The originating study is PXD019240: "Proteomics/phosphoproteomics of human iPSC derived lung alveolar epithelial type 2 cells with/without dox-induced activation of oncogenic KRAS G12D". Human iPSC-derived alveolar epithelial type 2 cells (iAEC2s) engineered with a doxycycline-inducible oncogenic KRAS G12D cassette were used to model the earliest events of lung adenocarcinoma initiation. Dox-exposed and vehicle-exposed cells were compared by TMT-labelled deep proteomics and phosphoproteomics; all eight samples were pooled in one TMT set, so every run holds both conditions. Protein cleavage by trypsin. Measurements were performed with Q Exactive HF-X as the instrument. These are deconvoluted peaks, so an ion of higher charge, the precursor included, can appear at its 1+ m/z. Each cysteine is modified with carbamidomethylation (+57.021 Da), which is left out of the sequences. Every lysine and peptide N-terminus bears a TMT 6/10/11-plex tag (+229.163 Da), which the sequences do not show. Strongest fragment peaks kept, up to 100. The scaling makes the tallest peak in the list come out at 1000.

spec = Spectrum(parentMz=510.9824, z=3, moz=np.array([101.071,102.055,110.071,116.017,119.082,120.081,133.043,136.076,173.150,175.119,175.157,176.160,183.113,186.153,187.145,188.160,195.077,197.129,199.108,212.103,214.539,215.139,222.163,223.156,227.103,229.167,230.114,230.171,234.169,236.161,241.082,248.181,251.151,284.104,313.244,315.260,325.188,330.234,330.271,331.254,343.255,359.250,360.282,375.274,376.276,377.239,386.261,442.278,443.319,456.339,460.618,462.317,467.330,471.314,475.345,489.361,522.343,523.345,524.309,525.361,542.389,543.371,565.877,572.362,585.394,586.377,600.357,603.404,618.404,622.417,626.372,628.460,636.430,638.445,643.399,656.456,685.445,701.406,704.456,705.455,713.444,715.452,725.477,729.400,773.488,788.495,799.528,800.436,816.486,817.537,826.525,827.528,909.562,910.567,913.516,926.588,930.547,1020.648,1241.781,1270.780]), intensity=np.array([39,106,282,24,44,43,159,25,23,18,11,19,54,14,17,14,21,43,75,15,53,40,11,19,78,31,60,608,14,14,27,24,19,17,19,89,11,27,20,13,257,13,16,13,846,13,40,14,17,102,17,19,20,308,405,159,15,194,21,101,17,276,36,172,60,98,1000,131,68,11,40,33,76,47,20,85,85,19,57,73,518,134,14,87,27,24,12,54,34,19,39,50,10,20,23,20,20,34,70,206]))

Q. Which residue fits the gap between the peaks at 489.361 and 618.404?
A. The peaks are 129.043 apart, matching glutamate (E) with residue mass 129.043.

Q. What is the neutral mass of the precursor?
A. The expression (m/z − 1.00728) × 3 evaluates to 1529.925 Da.

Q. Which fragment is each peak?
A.
102.055	immonium E
133.043	immonium C(cam)
230.171	intact tag
315.260	a1
343.255	b1
359.250	y1-NH3
376.276	y1
456.339	b2
489.361	y2
525.361	b3-H2O
543.371	b3
618.404	y3
628.460	a4
638.445	b4-H2O
656.456	b4
715.452	y4
788.495	a5
816.486	b5

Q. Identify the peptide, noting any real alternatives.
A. ILSLCPEIK
Confidence: 99%